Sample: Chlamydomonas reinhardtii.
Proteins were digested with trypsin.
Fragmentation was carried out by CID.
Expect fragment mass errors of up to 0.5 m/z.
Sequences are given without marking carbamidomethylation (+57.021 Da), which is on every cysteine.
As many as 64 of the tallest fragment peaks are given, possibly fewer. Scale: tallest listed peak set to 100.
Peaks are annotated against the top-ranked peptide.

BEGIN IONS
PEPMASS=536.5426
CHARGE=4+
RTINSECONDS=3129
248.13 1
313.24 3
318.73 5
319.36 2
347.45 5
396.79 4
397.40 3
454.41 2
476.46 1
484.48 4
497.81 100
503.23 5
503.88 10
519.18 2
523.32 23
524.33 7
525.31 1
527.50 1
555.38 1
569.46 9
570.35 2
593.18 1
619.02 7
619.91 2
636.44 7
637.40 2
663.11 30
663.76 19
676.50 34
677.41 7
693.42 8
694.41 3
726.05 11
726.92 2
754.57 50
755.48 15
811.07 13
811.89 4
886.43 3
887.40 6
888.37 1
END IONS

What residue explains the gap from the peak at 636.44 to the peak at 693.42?
Taking the difference yields 56.98, in agreement with glycine (G), residue mass 57.02.

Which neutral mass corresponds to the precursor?
Take the m/z, subtract 1.00728, multiply what remains by 4, and you get 2142.141 Da.

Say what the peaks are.
* 313.24 = b3
* 318.73 = b6(2+)
* 347.45 = b7(2+)
* 396.79 = b8(2+)
* 484.48 = y11(3+)
* 503.88 = b10(2+)
* 523.32 = b5
* 524.33 = b5 isotope
* 569.46 = y8(2+)
* 619.02 = y9(2+)
* 636.44 = b6
* 637.40 = b6 isotope
* 663.11 = y17(3+)
* 676.50 = y10(2+)
* 693.42 = b7
* 694.41 = b7 isotope
* 726.05 = y11(2+)
* 754.57 = y12(2+)
* 811.07 = y13(2+)

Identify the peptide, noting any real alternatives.
RGVPILGVDVWEHAYYLR (99%)

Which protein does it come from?
superoxide dismutase (MSD3, A8J3M8), residues 232 to 249.

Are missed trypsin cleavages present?
The number of missed sites is 1: after R1.

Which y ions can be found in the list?
y8, y9, y10, y11, y12, y13 and y17.